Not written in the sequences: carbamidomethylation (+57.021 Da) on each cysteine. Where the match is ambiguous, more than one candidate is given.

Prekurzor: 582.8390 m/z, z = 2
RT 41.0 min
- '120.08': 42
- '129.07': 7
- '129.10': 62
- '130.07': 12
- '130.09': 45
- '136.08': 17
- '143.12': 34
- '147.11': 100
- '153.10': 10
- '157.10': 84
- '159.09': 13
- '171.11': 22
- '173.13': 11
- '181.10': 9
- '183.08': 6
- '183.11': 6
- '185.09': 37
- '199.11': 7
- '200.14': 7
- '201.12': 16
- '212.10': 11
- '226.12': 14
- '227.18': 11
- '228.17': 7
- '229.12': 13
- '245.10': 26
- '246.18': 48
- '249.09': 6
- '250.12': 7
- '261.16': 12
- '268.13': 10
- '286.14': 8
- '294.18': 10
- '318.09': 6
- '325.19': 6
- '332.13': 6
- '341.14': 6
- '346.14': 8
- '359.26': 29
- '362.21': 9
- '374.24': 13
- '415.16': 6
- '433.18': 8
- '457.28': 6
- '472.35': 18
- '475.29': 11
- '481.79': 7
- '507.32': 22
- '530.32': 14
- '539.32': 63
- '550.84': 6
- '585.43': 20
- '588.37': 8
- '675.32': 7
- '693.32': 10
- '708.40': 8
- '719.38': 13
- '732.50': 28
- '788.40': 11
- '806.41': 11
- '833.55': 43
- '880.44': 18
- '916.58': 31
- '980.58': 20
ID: SPM[Oxidation]TFLLLVK, 99%
Chemical formula: C55H93N11O14S | Precursor mass error: +0.9 ppm | Share of listed intensity explained: 75% | Species: Homo sapiens | Observed mass: 1163.663 Da
Interpreted peaks:
- '120.08': 42 <immonium F>
- '129.07': 7 <unassigned>
- '129.10': 62 <y(1)-H2O>
- '130.07': 12 <unassigned>
- '130.09': 45 <y(1)-NH3>
- '136.08': 17 <unassigned>
- '143.12': 34 <unassigned>
- '147.11': 100 <y(1)>
- '153.10': 10 <unassigned>
- '157.10': 84 <a(2)>
- '159.09': 13 <unassigned>
- '171.11': 22 <unassigned>
- '173.13': 11 <unassigned>
- '181.10': 9 <unassigned>
- '183.08': 6 <unassigned>
- '183.11': 6 <unassigned>
- '185.09': 37 <b(2)>
- '199.11': 7 <unassigned>
- '200.14': 7 <unassigned>
- '201.12': 16 <unassigned>
- '212.10': 11 <unassigned>
- '226.12': 14 <unassigned>
- '227.18': 11 <int LL>
- '228.17': 7 <y(2)-H2O>
- '229.12': 13 <unassigned>
- '245.10': 26 <int PM[Oxidation]>
- '246.18': 48 <y(2)>
- '249.09': 6 <int M[Oxidation]T>
- '250.12': 7 <unassigned>
- '261.16': 12 <int FL>
- '268.13': 10 <b(3)-CH4SO>
- '286.14': 8 <unassigned>
- '294.18': 10 <unassigned>
- '318.09': 6 <unassigned>
- '325.19': 6 <unassigned>
- '332.13': 6 <b(3)>
- '341.14': 6 <unassigned>
- '346.14': 8 <int PM[Oxidation]T>
- '359.26': 29 <y(3)>
- '362.21': 9 <int TFL>
- '374.24': 13 <int FLL>
- '415.16': 6 <b(4)-H2O>
- '433.18': 8 <b(4)>
- '457.28': 6 <unassigned>
- '472.35': 18 <y(4)>
- '475.29': 11 <int TFLL>
- '481.79': 7 <y(8)-H2O 2+>
- '507.32': 22 <y(9)-CH4SO 2+>
- '530.32': 14 <y(9)-H2O 2+>
- '539.32': 63 <y(9) 2+>
- '550.84': 6 <p-CH4SO 2+>
- '585.43': 20 <y(5)>
- '588.37': 8 <unassigned>
- '675.32': 7 <b(6)-H2O>
- '693.32': 10 <b(6)>
- '708.40': 8 <unassigned>
- '719.38': 13 <int PM[Oxidation]TFLL>
- '732.50': 28 <y(6)>
- '788.40': 11 <b(7)-H2O>
- '806.41': 11 <b(7)>
- '833.55': 43 <y(7)>
- '880.44': 18 <unassigned>
- '916.58': 31 <y(8)-CH4SO>
- '980.58': 20 <y(8)>

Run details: Biological source: Homo sapiens. Fragment ions were generated by HCD.